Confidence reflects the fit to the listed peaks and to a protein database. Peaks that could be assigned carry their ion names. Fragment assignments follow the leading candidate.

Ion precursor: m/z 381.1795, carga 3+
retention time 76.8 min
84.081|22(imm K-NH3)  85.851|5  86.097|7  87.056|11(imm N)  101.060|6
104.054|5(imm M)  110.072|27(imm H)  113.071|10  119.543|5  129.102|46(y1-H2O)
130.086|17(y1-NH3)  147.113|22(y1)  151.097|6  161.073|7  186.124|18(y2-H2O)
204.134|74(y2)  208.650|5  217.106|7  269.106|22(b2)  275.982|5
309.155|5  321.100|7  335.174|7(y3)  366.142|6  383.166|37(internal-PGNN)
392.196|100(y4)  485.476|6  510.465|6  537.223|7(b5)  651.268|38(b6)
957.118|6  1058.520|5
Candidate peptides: {"MHPGNNVGMGK": 0.99}
Theoretical neutral mass: 1140.5168 Da; Precursor mass error: -0.1 ppm; Intensity explained: 82%; From protein: Large ribosomal subunit protein bL27 (rpmA, P56050); Location: 45-55; Species: Helicobacter pylori

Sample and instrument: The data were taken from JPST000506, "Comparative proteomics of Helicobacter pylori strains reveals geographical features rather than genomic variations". Recorded for this sample: organism: Helicobacter pylori. The digestion used trypsin.